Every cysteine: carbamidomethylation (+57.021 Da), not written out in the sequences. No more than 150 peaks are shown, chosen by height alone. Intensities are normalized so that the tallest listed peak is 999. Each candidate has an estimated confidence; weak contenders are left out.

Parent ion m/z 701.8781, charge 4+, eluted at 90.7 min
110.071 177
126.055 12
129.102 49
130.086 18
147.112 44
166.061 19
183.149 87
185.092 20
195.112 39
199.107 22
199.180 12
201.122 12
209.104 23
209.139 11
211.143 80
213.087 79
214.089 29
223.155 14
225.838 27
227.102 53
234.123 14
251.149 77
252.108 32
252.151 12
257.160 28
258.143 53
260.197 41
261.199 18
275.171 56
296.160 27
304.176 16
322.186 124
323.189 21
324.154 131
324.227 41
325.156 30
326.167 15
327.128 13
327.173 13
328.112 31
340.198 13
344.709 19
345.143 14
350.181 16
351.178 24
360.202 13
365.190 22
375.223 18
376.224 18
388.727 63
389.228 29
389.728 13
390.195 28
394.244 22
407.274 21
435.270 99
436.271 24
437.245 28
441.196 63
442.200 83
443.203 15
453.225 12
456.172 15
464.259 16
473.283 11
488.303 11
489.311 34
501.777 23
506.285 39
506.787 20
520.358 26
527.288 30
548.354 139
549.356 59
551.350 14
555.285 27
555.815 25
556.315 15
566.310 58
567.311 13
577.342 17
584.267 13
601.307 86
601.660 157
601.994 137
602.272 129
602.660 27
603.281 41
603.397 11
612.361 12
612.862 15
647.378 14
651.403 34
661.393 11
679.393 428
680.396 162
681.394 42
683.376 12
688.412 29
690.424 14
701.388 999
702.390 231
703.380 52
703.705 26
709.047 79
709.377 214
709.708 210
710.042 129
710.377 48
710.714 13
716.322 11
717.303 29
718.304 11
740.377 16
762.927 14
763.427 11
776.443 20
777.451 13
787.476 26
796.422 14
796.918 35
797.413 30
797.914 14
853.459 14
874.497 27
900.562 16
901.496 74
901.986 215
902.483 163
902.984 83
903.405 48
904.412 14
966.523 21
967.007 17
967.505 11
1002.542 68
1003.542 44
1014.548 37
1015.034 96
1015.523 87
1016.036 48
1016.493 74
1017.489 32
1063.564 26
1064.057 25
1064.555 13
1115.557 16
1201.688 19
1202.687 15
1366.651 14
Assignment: LHALLMPPEPIIINHVISVDPN[+0.9840]DQK
Conf.: secure, 98%
Intensity explained: 63%
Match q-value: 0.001
Taxon: Homo sapiens
Residues whose order the peaks leave open: L1-H2, P8-E9, N14-H15, S18-V19, P21-N22
Peaks accounted for: 679.393 b6 | 901.986 y16^2+ | 709.377 y19^3+ | 709.708 y19^3+ iso1 | 110.071 H immonium | 902.483 y16^2+ iso1 | 680.396 b6 iso1 | 601.660 y16^3+ | 548.354 b5 | 601.994 y16^3+ iso1 | 324.154 int PPE | 602.272 y5 | 710.042 y19^3+ iso2 | 322.186 b3 | 435.270 b4 | 1015.034 y18^2+ | 183.149 int PI-28 | 902.984 y16^2+ iso2 | 211.143 int PI | 213.087 int DP | 251.149 b2 | 1016.493 y9 | 1002.542 b9 | 388.727 b7^2+ | 549.356 b5 iso1 | 275.171 y2 | 227.102 int PE | 258.143 y2-17 | 129.102 y1-18 | 903.405 y8 | 710.377 y19^3+ iso3 | 1003.542 b9 iso1 | 147.112 y1 | 681.394 b6 iso2 | 324.227 int PII | 195.112 int PP | 796.918 y14^2+ | 651.403 a6 | 1017.489 y9 iso1 | 252.108 int NH | 328.112 int DPN[+0.9840] | 797.413 y14^2+ iso1 | 325.156 int PPE iso1 | 214.089 int DP iso1 | 717.303 y6 | 688.412 int PIIINH | 389.228 b7^2+ iso1 | 390.195 y3 | 257.160 y2-18 | 1063.564 y19^2+ | 520.358 a5 | 1064.057 y19^2+ iso1 | 436.271 b4 iso1 | 351.178 int NHV | 209.104 int HA | 501.777 b9^2+ | 199.107 int PE-28 | 365.190 int INH | 407.274 a4 | 323.189 b3 iso1 | 185.092 int DP-28 | 776.443 b7 | 130.086 y1-17 | 1115.557 y10 | 740.377 y13^2+ | 304.176 b3-18 | 464.259 int INHV | 456.172 int PN[+0.9840]DQ | 647.378 int PPEPII | 223.155 a2 | 551.350 int PIIIN | 904.412 y8 iso1 | 853.459 y15^2+ | 1366.651 y12 | 797.914 y14^2+ iso2 | 340.198 b6^2+ | 389.728 b7^2+ iso2 | 1064.555 y19^2+ iso2 | 584.267 y5-18 | 777.451 b7 iso1 | 201.122 int IS | 252.151 b2 iso1 | 661.393 b6-18 | 718.304 y6 iso1

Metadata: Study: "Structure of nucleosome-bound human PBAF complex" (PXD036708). Organism of origin: Homo sapiens. Sample conditions: strain: Expi293F; material: purified recombinant PBAF complex bound to acetylated nucleosome; treatment: DSS cross-linking with ADP-BeF3. Enzyme used for proteolysis: trypsin. Instrument: Q Exactive (fragmentation by HCD).